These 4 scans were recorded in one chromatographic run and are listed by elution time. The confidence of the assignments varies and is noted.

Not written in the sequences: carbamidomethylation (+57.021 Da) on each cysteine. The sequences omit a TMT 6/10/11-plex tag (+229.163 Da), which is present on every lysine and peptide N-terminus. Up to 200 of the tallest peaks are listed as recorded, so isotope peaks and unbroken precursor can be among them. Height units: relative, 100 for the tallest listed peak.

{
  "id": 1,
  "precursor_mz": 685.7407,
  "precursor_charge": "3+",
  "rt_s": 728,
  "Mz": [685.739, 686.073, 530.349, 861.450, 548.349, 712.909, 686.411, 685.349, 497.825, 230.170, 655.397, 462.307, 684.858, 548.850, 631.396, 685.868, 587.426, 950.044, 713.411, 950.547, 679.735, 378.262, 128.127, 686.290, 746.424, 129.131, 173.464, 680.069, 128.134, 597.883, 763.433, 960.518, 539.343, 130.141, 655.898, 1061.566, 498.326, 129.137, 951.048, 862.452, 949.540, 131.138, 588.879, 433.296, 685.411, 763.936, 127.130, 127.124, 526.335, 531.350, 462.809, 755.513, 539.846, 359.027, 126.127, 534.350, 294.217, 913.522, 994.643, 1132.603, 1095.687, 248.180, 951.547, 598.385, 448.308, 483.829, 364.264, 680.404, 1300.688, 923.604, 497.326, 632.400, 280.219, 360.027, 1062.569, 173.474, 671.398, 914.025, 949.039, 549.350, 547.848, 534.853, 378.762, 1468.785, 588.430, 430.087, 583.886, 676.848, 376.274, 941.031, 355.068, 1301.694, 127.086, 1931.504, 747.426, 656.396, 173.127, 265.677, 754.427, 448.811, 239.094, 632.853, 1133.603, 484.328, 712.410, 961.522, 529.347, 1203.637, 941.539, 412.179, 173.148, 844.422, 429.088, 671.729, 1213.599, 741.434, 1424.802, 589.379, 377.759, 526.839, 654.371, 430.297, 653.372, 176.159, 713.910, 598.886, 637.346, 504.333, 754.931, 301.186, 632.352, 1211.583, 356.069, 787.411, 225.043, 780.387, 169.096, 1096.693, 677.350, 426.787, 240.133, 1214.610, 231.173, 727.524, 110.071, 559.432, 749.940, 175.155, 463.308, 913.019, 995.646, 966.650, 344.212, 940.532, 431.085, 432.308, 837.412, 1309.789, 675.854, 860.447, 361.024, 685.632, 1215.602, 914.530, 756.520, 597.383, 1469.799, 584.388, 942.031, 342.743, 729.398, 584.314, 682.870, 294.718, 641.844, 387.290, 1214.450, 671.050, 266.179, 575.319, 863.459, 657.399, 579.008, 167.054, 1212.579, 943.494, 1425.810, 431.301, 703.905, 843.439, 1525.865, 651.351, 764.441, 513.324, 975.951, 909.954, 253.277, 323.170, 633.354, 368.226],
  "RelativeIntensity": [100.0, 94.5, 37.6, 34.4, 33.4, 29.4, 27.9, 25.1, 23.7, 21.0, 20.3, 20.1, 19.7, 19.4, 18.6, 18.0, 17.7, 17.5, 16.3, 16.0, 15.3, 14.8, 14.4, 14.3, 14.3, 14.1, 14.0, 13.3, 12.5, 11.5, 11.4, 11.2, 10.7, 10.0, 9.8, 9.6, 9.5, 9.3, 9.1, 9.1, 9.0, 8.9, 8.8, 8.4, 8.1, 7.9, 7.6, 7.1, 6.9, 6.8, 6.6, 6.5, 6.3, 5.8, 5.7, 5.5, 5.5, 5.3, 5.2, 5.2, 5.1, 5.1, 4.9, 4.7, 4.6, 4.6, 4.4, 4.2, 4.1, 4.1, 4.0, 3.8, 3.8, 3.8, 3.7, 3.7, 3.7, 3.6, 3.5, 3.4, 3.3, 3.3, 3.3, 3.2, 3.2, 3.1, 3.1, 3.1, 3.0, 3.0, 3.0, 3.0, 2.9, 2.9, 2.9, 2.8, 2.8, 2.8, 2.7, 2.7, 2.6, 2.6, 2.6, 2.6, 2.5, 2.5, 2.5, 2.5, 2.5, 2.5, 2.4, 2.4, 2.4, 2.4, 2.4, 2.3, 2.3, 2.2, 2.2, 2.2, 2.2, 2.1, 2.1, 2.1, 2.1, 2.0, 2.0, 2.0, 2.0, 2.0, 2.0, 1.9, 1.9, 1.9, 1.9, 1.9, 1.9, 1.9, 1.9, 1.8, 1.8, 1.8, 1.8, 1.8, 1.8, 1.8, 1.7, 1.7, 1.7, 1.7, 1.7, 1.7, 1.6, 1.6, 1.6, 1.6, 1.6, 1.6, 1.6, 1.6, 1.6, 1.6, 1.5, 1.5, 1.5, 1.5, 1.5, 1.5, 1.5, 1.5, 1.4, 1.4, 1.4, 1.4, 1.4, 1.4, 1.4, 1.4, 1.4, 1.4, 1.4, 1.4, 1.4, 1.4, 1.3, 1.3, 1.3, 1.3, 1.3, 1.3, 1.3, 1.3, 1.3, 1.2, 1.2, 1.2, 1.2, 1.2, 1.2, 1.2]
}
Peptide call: no reliable match
Observed mass: 2054.200 Da

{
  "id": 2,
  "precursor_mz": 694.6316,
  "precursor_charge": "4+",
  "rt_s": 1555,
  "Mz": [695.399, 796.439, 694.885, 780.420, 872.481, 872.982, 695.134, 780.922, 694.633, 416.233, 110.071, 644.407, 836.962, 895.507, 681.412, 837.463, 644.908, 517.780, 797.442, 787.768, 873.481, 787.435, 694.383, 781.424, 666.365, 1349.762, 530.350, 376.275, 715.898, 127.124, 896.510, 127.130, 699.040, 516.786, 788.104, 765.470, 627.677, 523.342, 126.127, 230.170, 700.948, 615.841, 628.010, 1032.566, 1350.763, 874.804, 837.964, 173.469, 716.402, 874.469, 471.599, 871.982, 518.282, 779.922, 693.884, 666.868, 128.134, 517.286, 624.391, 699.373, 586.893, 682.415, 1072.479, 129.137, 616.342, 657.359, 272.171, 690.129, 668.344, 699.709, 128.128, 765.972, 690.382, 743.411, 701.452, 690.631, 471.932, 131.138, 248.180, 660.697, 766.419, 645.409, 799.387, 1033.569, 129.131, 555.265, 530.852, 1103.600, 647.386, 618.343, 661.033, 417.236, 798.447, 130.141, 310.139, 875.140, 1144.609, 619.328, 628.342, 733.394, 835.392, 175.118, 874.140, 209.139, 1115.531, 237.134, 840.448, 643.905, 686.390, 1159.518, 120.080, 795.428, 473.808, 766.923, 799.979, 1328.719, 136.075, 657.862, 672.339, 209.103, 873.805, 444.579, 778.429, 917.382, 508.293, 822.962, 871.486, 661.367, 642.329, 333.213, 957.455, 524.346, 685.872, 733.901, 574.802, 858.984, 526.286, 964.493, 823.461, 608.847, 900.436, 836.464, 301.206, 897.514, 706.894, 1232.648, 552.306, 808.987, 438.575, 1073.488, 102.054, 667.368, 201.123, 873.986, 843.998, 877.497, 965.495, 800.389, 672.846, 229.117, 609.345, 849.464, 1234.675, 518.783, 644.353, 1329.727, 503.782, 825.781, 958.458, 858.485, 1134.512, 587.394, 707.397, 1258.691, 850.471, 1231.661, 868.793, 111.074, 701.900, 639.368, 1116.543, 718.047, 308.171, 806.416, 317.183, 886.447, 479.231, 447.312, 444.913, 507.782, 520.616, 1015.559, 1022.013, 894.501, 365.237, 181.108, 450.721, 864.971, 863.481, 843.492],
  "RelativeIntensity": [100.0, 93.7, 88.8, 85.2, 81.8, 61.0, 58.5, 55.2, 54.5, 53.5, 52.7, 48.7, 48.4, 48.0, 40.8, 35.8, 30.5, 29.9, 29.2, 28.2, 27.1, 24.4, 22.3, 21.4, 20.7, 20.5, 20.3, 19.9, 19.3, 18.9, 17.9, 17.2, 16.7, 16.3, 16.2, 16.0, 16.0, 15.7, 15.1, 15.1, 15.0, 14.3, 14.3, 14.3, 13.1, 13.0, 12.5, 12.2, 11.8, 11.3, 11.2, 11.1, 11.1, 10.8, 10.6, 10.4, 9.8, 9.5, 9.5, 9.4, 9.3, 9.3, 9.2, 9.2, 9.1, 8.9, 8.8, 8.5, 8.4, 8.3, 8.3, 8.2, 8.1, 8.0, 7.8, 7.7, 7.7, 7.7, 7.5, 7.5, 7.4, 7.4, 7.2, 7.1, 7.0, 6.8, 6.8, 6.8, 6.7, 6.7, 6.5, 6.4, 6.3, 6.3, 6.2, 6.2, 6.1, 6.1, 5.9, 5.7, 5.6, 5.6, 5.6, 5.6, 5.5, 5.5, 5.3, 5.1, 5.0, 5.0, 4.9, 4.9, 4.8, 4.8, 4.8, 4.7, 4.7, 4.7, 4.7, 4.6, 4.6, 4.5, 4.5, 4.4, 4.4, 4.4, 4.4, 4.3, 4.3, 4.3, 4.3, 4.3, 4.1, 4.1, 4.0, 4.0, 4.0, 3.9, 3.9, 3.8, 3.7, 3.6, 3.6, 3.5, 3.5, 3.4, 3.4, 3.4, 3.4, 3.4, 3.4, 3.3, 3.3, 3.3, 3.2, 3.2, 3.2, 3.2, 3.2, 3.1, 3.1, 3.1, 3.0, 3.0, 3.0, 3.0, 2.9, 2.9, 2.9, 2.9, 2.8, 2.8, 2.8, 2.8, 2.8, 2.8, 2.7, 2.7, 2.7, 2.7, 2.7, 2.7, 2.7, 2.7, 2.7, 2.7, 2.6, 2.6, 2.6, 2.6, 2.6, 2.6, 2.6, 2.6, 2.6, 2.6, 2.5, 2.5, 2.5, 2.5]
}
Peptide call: VKPYLIDLESSN(deam)GTMLNHER (confidence 80%); VKPYLIDLESSNGTMLNHER as its M+1 isotope (confidence 10%)
The extra dalton could be deamidation or an isotope peak.
Protein: FHA domain-containing protein (CTHT_0017490, G0S2J9)
Observed mass: 2774.497 Da
Matched peaks for the leading candidate:
y1 175.118
y4 555.265
y5 668.344
y6 799.387
y7 900.436
y7(2+) 450.721
y8 957.455
y8(2+) 479.231
y9 1072.479
y10 1159.518
b4(2+) 473.808
b5(2+) 530.350
b6(2+) 586.893
b7(2+) 644.407
b8(2+) 700.948
b9(2+) 765.470
b10(2+) 808.987
b10-H2O(2+) 799.979
b11-H2O(2+) 843.492
Imm-E 102.054
Imm-H 110.071
Imm-Y 136.075
whole tag 230.170
tag reporter 126.127
tag reporter 127.124
tag reporter 127.130
tag reporter 128.128
tag reporter 128.134
tag reporter 129.131
tag reporter 129.137
tag reporter 130.141
tag reporter 131.138
Imm-H M+1 111.074
b5(2+) M+1 530.852
b6(2+) M+1 587.394
b7(2+) M+1 644.908
b7(2+) M+2 645.409
b8(2+) M+1 701.452
b9(2+) M+1 765.972
y6 M+1 800.389
b11-H2O(2+) M+1 843.998
y8 M+1 958.458
y9 M+1 1073.488

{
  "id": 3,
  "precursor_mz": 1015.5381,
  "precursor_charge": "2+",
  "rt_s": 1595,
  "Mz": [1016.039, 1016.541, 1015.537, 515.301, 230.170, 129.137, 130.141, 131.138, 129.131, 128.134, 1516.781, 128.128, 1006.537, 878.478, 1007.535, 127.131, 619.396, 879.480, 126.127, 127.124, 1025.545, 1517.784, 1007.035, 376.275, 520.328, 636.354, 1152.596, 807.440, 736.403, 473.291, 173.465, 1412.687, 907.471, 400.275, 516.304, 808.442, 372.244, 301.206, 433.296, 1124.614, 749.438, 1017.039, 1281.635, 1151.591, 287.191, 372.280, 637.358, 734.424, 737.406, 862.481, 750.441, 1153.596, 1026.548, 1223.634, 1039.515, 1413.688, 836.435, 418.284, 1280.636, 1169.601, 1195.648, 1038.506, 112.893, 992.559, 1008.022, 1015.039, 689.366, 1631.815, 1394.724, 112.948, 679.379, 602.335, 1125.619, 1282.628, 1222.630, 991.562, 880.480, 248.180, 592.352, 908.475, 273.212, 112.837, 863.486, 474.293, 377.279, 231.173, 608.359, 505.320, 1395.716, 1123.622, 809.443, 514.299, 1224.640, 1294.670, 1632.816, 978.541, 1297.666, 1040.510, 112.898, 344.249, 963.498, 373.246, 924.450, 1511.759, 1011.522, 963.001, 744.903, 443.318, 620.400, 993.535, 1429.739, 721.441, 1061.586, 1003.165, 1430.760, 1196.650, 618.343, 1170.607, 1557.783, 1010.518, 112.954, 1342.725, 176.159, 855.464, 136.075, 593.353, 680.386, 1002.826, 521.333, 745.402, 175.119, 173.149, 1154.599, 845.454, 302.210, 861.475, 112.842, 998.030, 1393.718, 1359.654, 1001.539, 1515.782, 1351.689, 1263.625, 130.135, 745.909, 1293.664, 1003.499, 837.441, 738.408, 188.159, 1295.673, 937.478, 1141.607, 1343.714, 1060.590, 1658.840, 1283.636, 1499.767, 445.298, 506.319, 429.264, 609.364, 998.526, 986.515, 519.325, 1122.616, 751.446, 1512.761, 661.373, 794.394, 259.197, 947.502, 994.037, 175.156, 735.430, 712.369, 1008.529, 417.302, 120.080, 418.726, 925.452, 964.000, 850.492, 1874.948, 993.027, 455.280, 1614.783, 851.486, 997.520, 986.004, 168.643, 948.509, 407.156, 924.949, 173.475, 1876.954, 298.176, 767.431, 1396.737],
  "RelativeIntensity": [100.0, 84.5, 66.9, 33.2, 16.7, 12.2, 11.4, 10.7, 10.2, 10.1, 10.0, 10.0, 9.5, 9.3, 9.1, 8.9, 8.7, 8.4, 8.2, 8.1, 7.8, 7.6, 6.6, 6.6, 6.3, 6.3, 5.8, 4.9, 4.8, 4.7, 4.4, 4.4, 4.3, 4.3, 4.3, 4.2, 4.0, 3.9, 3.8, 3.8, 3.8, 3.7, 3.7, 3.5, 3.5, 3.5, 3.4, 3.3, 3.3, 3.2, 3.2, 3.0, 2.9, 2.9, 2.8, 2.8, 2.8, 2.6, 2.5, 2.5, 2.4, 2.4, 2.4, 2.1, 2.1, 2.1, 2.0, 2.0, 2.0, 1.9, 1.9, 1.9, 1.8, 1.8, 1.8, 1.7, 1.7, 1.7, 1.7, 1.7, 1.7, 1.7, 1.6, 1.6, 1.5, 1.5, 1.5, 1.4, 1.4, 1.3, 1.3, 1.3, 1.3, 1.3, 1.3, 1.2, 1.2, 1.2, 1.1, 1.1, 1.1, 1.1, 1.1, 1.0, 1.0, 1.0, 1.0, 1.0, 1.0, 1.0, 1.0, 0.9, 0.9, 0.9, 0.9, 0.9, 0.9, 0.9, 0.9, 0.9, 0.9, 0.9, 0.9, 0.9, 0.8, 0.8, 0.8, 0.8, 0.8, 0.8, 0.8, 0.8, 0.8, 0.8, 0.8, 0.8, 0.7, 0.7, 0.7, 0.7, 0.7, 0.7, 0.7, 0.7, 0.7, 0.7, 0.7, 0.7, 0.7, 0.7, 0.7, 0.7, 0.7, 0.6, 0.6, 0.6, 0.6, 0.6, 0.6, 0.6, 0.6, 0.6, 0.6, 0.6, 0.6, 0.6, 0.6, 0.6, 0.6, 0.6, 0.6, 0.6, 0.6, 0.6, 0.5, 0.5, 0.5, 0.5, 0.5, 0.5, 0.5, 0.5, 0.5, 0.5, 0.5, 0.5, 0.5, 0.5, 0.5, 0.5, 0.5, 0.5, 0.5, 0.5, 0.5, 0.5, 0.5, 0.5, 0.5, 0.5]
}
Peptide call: AATYIECIAAGSSEK as its M+1 isotope (confidence 99%)
Intensity explained: 67%
Bond coverage: 14 of 14
Protein: 2-isopropylmalate synthase (CTHT_0012270, G0S142)
Observed mass: 2029.062 Da (M+1 peak)
Matched peaks:
y1 376.275
y2 505.320
y3 592.352
y4 679.379
y5 736.403
y6 807.440
y8 991.562
y10 1280.636
y11 1393.718
b1 301.206
b2 372.244
b3 473.291
b4 636.354
b5 749.438
b6 878.478
b7 1038.506
b8 1151.591
b9 1222.630
b10 1293.664
y4-H2O 661.373
b3-H2O 455.280
b4-H2O 618.343
a1 273.212
a2 344.249
a3 445.298
a4 608.359
a5 721.441
a7 1010.518
precursor(2+) 1015.039
Imm-Y 136.075
whole tag 230.170
tag reporter 126.127
tag reporter 127.124
tag reporter 127.131
tag reporter 128.128
tag reporter 128.134
tag reporter 129.131
tag reporter 129.137
tag reporter 130.135
tag reporter 130.141
tag reporter 131.138
whole tag M+1 231.173
b1 M+1 302.210
b2 M+1 373.246
y1 M+1 377.279
b3 M+1 474.293
y3 M+1 593.353
a4 M+1 609.364
b4 M+1 637.358
y4 M+1 680.386
y5 M+1 737.406
y5 M+2 738.408
b5 M+1 750.441
b5 M+2 751.446
y6 M+1 808.442
y6 M+2 809.443
b6 M+1 879.480
b6 M+2 880.480
y8 M+1 992.559
a7 M+1 1011.522
precursor(2+) M+1 1015.537
precursor(2+) M+2 1016.039
precursor(2+) M+3 1016.541
b7 M+1 1039.515
b7 M+2 1040.510
b8 M+1 1152.596
b8 M+2 1153.596
b8 M+3 1154.599
b9 M+1 1223.634
b9 M+2 1224.640
y10 M+1 1281.635
y10 M+2 1282.628
y10 M+3 1283.636
b10 M+1 1294.670
b10 M+2 1295.673
y11 M+1 1394.724
y11 M+2 1395.716

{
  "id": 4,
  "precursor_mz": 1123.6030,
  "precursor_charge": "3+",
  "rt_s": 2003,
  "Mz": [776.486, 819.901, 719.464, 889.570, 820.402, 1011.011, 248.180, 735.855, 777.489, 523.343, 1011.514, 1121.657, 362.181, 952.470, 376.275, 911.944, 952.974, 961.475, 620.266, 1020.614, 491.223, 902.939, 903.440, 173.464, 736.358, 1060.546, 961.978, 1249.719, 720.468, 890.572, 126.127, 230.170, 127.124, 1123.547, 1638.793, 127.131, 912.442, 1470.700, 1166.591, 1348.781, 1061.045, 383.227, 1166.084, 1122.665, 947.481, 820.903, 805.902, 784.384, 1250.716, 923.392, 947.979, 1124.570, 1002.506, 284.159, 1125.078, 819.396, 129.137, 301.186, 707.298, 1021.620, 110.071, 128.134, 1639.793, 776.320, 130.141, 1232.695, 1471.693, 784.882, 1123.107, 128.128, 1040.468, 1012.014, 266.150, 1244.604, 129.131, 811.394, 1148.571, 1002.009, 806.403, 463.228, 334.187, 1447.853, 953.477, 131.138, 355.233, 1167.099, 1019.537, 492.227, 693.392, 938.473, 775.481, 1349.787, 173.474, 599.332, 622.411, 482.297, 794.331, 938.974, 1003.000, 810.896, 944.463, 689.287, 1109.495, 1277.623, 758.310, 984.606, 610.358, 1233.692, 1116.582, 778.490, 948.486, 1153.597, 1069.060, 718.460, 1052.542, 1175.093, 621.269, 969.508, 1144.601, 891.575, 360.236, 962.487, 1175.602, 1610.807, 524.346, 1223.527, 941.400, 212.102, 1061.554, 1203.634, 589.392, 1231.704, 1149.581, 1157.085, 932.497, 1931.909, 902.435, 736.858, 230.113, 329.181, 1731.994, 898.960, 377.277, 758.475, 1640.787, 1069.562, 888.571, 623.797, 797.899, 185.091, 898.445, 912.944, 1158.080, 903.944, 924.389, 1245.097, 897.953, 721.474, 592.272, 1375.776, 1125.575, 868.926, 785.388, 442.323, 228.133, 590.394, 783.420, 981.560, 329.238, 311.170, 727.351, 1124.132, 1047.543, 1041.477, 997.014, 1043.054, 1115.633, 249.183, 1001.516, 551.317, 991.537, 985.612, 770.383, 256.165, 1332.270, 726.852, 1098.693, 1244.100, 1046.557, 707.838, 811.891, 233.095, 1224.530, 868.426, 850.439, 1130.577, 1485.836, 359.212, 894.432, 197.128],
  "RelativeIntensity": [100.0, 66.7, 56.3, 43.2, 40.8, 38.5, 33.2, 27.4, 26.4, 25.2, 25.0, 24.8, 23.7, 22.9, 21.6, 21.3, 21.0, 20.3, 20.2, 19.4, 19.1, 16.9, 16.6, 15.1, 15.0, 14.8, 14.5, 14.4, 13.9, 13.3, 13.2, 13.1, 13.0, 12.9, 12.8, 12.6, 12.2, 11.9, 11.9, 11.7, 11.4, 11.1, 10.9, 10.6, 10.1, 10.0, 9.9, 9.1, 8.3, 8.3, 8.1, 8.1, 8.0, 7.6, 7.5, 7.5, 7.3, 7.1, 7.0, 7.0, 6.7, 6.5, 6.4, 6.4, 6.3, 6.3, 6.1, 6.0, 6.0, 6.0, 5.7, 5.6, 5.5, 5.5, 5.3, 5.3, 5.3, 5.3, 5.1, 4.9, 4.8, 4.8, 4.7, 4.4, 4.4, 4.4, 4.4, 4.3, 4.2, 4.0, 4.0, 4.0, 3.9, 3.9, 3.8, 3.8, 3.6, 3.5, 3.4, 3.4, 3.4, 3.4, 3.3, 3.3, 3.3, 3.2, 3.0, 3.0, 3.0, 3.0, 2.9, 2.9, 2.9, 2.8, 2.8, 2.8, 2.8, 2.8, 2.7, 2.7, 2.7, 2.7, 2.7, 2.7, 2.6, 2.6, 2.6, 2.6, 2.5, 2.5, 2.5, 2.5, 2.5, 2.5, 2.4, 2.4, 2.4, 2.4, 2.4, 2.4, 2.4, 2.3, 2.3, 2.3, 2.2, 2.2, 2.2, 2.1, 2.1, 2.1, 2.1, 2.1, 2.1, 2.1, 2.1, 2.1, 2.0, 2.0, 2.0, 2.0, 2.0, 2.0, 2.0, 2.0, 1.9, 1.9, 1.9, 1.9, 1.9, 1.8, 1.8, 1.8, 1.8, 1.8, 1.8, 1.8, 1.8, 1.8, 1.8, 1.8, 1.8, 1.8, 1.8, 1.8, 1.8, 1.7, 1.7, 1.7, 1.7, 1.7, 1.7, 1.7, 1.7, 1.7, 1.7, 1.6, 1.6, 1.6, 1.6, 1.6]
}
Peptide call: QLHEESSFVSN(-nh3)PAPSVVVQTMLGPVFK (confidence 40%); Q(-nh3)LHEESSFVSNPAPSVVVQTMLGPVFK (confidence 25%)
Localization is not certain.
Observed mass: 3367.787 Da
Matched peaks for the leading candidate:
y1 376.275
y2 523.343
y3 622.411
y4 719.464
y4(2+) 360.236
y5 776.486
y6 889.570
y7 1020.614
y8 1121.657
y9 1249.719
y10 1348.781
y11 1447.853
b11 1470.700
b11(2+) 735.855
b12(2+) 784.384
b13 1638.793
b13(2+) 819.901
b14(2+) 868.426
b15(2+) 911.944
b16(2+) 961.475
b17(2+) 1011.011
b18(2+) 1060.546
b20(2+) 1175.093
y9-H2O 1231.704
y9-NH3 1232.695
b11-H2O(2+) 726.852
b13-H2O(2+) 810.896
b13-NH3(2+) 811.394
b15-H2O(2+) 902.939
b16-H2O(2+) 952.470
b17-H2O(2+) 1002.009
b17-NH3(2+) 1002.506
b20-H2O(2+) 1166.084
a13 1610.807
PS internal 185.091
PV internal 197.128
QT-H2O internal 212.102
VQ internal 228.133
QT internal 230.113
TM internal 233.095
PAP internal 266.150
PSV internal 284.159
VQT-H2O internal 311.170
VQT internal 329.181
PSVV internal 383.227
PSVVV internal 482.297
PAPSVV internal 551.317
PSVVVQ internal 610.358
Imm-H 110.071
whole tag 230.170
tag reporter 126.127
tag reporter 127.124
tag reporter 127.131
tag reporter 128.128
tag reporter 128.134
tag reporter 129.131
tag reporter 129.137
tag reporter 130.141
tag reporter 131.138
y1 M+1 377.277
y2 M+1 524.346
y4 M+1 720.468
y4 M+2 721.474
b11-H2O(2+) M+1 727.351
b11(2+) M+1 736.358
b11(2+) M+2 736.858
y5 M+1 777.489
y5 M+2 778.490
b12(2+) M+1 784.882
b12(2+) M+2 785.388
b13-NH3(2+) M+1 811.891
b13(2+) M+1 820.402
b13(2+) M+2 820.903
b14(2+) M+1 868.926
y6 M+1 890.572
y6 M+2 891.575
b15-H2O(2+) M+1 903.440
b15-H2O(2+) M+2 903.944
b15(2+) M+1 912.442
b15(2+) M+2 912.944
b16-H2O(2+) M+1 952.974
b16-H2O(2+) M+2 953.477
b16(2+) M+1 961.978
b16(2+) M+2 962.487
b17-NH3(2+) M+1 1003.000
b17(2+) M+1 1011.514
b17(2+) M+2 1012.014
y7 M+1 1021.620
b18(2+) M+1 1061.045
b18(2+) M+2 1061.554
y8 M+1 1122.665
b20-H2O(2+) M+1 1166.591
b20-H2O(2+) M+2 1167.099
b20(2+) M+1 1175.602
y9-NH3 M+1 1233.692
y9 M+1 1250.716
y10 M+1 1349.787
b11 M+1 1471.693
b13 M+1 1639.793
b13 M+2 1640.787

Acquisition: The sample analysed here came from Thermochaetoides thermophila. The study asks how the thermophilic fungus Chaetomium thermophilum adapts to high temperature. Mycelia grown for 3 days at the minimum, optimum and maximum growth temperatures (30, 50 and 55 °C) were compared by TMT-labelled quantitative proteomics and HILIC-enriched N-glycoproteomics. The sample: strain: CGMCC 3.17990; material: mycelium; medium: CCM medium; time: 3 days growth; temperature: 30, 50 and 55 °C mixed in one TMT set; fraction: 2. The digest was prepared with trypsin. Recorded with HCD fragmentation (instrument: Q Exactive Plus).